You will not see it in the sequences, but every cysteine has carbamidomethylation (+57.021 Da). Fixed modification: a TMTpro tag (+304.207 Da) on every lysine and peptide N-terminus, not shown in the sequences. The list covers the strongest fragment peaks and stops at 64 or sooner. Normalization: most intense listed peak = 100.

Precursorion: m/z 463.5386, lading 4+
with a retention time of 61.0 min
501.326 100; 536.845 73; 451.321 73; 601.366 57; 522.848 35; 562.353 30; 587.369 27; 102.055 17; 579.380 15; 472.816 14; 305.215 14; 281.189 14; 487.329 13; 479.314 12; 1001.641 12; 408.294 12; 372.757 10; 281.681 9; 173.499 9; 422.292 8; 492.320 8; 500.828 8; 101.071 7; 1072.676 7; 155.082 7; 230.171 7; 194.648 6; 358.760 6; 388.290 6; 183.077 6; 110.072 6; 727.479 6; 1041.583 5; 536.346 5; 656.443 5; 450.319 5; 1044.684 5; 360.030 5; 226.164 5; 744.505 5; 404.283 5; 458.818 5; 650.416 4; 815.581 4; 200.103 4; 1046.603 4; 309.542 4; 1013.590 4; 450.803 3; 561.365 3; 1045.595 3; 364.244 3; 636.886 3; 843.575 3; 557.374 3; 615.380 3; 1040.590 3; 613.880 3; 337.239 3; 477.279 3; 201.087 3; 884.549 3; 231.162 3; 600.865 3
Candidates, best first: {"RIVAVTGAEAQK": "confident, 99%"}
Elemental formula: C69[13C]14H145N19[15N]4O23
Monoisotopic mass: 1850.1235 Da
Precursor error: +1.0 ppm
Share of listed intensity explained: 69%
Bonds covered: 10 of 11
From protein: Alanine--tRNA ligase, cytoplasmic (Aars1, Q8BGQ7)
Position in protein: 751-762
Labelled peaks: imm. Q (101.071) | imm. E (102.055) | internal-AE-H2O (183.077) | internal-AQ (200.103) | internal-AE (201.087) | y1++ (226.164) | b1++ (231.162) | y2-NH3++ (281.681) | intact tag (305.215) | b3++ (337.239) | b4-NH3++ (364.244) | b4++ (372.757) | b5++ (422.292) | y1+ (451.321) | b6++ (472.816) | b7-H2O++ (492.320) | b7++ (501.326) | b8++ (536.845) | b2-NH3+ (557.374) | y2-NH3+ (562.353) | y2+ (579.380) | b9++ (601.366) | b10++ (636.886) | y3+ (650.416) | b3-NH3+ (656.443) | b4-NH3+ (727.479) | b4+ (744.505) | a5+ (815.581) | b5+ (843.575) | b7+ (1001.641) | a8+ (1044.684) | b8+ (1072.676)

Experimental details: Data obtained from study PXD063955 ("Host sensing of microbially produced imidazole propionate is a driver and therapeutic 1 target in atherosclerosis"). Organism: Mus musculus. For digestion, trypsin was used. Which instrument and fragmentation? Orbitrap Fusion and HCD.